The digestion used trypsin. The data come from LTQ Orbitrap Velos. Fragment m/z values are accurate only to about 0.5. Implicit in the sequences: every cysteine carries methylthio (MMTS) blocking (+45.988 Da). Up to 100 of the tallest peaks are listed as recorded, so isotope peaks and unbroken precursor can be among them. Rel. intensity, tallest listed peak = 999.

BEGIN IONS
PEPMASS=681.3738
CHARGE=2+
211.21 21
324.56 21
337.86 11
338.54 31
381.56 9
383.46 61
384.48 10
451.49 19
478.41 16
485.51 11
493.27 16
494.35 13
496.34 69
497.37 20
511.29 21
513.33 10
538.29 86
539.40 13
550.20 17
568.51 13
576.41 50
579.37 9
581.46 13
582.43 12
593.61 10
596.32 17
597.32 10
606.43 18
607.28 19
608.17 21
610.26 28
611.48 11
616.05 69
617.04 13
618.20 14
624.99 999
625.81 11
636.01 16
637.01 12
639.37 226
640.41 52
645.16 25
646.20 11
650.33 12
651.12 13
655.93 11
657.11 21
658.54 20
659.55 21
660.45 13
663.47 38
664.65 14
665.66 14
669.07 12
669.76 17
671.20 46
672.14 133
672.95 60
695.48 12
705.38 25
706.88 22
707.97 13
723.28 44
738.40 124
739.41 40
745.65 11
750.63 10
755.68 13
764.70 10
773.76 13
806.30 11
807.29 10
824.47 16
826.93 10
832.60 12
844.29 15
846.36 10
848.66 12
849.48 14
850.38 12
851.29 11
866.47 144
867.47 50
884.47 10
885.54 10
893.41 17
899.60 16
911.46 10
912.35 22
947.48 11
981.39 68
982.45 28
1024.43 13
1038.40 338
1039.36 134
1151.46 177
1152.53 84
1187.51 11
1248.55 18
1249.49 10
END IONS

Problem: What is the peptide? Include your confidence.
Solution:
1. LPLGDQVTSLYR - 0.99

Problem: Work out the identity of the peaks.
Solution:
ion	m/z
y4	538.29
y5 +T	639.37
y6 +V	738.40
y7 +Q	866.47
y8 +D	981.39
y9 +G	1038.40
y10 +L	1151.46
y10++	576.41
y11++ +P	624.99
b2 +LP	211.21
b5 +LGD	496.34
b7 +QV	723.28
b7-H2O	705.38
prec-H2O++	672.14
b5 isotope	497.37
y4 isotope	539.40
y5 isotope	640.41
y6 isotope	739.41
y7 isotope	867.47
y8 isotope	982.45
y9 isotope	1039.36
y10 isotope	1152.53

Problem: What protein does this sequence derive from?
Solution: 3-hydroxyisobutyrate dehydrogenase (BEMITA_LOCUS14217, A0A9P0F871), residues 293 to 304.

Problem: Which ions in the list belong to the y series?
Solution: y4, y5, y6, y7, y8, y9, y10 and y11.

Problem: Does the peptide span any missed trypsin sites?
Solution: There are none.